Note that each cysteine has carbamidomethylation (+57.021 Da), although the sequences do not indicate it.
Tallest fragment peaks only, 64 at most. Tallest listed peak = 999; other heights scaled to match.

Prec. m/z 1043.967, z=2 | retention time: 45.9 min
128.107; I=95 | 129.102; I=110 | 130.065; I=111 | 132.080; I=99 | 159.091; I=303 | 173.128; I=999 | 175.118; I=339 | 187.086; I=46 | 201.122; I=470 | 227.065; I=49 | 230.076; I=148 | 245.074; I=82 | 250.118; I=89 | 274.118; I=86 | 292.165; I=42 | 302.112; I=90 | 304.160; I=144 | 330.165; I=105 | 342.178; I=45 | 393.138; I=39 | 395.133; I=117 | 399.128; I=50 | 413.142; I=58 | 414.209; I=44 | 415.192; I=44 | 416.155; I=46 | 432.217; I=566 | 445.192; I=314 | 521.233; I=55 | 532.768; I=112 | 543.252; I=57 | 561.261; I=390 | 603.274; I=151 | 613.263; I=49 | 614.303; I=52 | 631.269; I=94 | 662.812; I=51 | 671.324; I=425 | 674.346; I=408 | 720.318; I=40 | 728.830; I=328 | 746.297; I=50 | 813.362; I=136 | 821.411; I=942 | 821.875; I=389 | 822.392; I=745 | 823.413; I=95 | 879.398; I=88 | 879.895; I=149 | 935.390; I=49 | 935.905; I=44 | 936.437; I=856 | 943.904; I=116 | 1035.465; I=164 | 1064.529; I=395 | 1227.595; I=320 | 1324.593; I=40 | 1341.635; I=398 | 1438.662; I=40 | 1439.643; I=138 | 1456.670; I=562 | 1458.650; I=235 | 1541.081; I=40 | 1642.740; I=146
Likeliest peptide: SIEDWN(+0.98)NYKDFLEQER (confident)
Mods: deamidation on N6; Chemical formula: C92H131N23O33; Matched intensity: 81%; Cleavages seen: 14 of 15; From protein: HLA class II histocompatibility antigen, DQ beta 2 chain (HLA-DQB2, P05538); Precursor neutral mass: 2085.919 Da
Identified fragments:
128.107; I=95 "unassigned" | 129.102; I=110 "unassigned" | 130.065; I=111 "unassigned" | 132.080; I=99 "unassigned" | 159.091; I=303 "imm W" | 173.128; I=999 "a(2)" | 175.118; I=339 "y(1)" | 187.086; I=46 "unassigned" | 201.122; I=470 "b(2)" | 227.065; I=49 "ED-18 internal" | 230.076; I=148 "N(+0.98)N internal" | 245.074; I=82 "ED internal" | 250.118; I=89 "unassigned" | 274.118; I=86 "DW-28 internal" | 292.165; I=42 "YK internal" | 302.112; I=90 "DW internal" | 304.160; I=144 "y(2)" | 330.165; I=105 "b(3)" | 342.178; I=45 "unassigned" | 393.138; I=39 "N(+0.98)NY internal" | 395.133; I=117 "unassigned" | 399.128; I=50 "unassigned" | 413.142; I=58 "unassigned" | 414.209; I=44 "y(3)-18" | 415.192; I=44 "y(3)-17" | 416.155; I=46 "WN(+0.98)N internal" | 432.217; I=566 "y(3)" | 445.192; I=314 "b(4)" | 521.233; I=55 "N(+0.98)NYK internal" | 532.768; I=112 "y(8)^2" | 543.252; I=57 "y(4)-18" | 561.261; I=390 "y(4)" | 603.274; I=151 "a(5)" | 613.263; I=49 "b(5)-18" | 614.303; I=52 "y(9)^2" | 631.269; I=94 "b(5)" | 662.812; I=51 "y(10)-17^2" | 671.324; I=425 "y(10)^2" | 674.346; I=408 "y(5)" | 720.318; I=40 "y(11)-17^2" | 728.830; I=328 "y(11)^2" | 746.297; I=50 "b(6)" | 813.362; I=136 "y(12)-17^2" | 821.411; I=942 "y(6)" | 821.875; I=389 "y(12)^2" | 822.392; I=745 "unassigned" | 823.413; I=95 "unassigned" | 879.398; I=88 "unassigned" | 879.895; I=149 "unassigned" | 935.390; I=49 "y(14)-17^2" | 935.905; I=44 "unassigned" | 936.437; I=856 "y(7)" | 943.904; I=116 "y(14)^2" | 1035.465; I=164 "unassigned" | 1064.529; I=395 "y(8)" | 1227.595; I=320 "y(9)" | 1324.593; I=40 "unassigned" | 1341.635; I=398 "y(10)" | 1438.662; I=40 "y(11)-18" | 1439.643; I=138 "y(11)-17" | 1456.670; I=562 "y(11)" | 1458.650; I=235 "unassigned" | 1541.081; I=40 "unassigned" | 1642.740; I=146 "y(12)"

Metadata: This one is from Homo sapiens. Proteolysis was carried out with trypsin. How were the ions fragmented? By HCD.